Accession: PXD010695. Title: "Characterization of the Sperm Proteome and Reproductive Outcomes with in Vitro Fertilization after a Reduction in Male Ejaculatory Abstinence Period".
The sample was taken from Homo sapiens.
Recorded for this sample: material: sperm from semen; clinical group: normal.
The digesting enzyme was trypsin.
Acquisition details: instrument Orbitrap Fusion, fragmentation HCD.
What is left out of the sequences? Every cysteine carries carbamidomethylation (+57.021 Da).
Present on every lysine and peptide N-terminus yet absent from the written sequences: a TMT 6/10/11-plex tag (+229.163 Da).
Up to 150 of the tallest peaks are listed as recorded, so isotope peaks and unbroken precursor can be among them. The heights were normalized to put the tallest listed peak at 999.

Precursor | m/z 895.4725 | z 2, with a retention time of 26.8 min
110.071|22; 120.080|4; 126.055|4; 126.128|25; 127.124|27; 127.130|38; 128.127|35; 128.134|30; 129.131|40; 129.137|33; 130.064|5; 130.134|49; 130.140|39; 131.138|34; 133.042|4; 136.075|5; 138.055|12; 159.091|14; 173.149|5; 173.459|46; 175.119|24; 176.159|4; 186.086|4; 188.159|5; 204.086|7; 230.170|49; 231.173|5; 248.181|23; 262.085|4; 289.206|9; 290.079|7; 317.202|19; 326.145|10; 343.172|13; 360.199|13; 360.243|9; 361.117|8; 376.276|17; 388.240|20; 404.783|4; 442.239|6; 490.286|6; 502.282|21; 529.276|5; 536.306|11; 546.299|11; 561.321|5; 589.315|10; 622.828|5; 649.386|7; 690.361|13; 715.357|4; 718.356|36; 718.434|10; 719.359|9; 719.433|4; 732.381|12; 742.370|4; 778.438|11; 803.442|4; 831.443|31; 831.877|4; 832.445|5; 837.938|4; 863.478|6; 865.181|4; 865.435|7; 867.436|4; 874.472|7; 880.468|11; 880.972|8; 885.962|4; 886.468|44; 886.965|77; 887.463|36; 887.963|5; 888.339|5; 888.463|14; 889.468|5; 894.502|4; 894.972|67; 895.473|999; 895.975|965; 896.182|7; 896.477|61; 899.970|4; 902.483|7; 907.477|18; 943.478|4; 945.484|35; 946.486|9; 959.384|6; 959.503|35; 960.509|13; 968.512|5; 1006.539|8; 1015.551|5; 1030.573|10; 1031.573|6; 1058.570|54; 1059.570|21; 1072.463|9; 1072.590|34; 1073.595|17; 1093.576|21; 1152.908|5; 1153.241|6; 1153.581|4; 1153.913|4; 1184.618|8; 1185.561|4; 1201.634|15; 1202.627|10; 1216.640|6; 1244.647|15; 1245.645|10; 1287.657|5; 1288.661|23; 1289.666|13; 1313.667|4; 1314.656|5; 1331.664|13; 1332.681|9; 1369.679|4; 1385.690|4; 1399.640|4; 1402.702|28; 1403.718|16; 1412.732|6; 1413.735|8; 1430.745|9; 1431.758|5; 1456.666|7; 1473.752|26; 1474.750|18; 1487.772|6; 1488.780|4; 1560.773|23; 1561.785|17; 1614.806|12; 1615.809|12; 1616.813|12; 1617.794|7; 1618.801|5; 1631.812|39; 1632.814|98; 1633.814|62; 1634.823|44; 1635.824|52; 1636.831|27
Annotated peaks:
* 895.473 = p^2+
* 895.975 = p^2+ 13C
* 886.965 = p-17^2+
* 896.477 = p^2+ 13C2
* 1058.570 = b9
* 230.170 = intact tag
* 130.134 = tag reporter
* 886.468 = p-18^2+
* 129.131 = tag reporter
* 130.140 = tag reporter
* 127.130 = tag reporter
* 887.463 = p-17^2+ 13C
* 718.356 = b5
* 959.503 = y9
* 128.127 = tag reporter
* 945.484 = b8
* 1072.590 = y10
* 131.138 = tag reporter
* 129.137 = tag reporter
* 831.443 = b6
* 128.134 = tag reporter
* 1402.702 = y13
* 127.124 = tag reporter
* 1473.752 = y14
* 126.128 = tag reporter
* 175.119 = y1
* 1288.661 = y12
* 1059.570 = b9 13C
* 502.282 = b3
* 388.240 = b2
* 317.202 = b1
* 1474.750 = y14 13C
* 1073.595 = y10 13C
* 1244.647 = b10
* 1201.634 = y11
* 159.091 = immonium W
* 960.509 = y9 13C
* 360.199 = y3
* 343.172 = y3-17
* 690.361 = a5
* 1289.666 = y12 13C
* 732.381 = y6
* 546.299 = y5
* 1030.573 = a9
* 1245.645 = b10 13C
* 589.315 = b4
* 1202.627 = y11 13C
* 360.243 = a2
* 946.486 = b8 13C
* 289.206 = a1
* 719.359 = b5 13C
* 1430.745 = b12
* 1413.735 = b12-18 13C
* 902.483 = y8
* 442.239 = y4-17
* 1031.573 = a9 13C
* 1487.772 = b13
* 1412.732 = b12-18
* 832.445 = b6 13C
* 231.173 = intact tag 13C
* 561.321 = a4
* 1314.656 = b11-17
* 887.963 = p-17^2+ 13C2
* 529.276 = y5-17
* 1431.758 = b12 13C
* 1488.780 = b13 13C
* 803.442 = a6
* 186.086 = internal AN
* 715.357 = y6-17
* 1313.667 = b11-18
* 1385.690 = y13-17
Match: SANSELGGIWSVGQR
Est. probability: 0.99
Elemental formula: C74[13C]4H125N22[15N]O25 | Monoisotopic mass: 1788.9322 Da | Precursor mass error: -1.0 ppm | Share of listed intensity explained: 77% | Species: Homo sapiens | Neutral mass: 1788.930 Da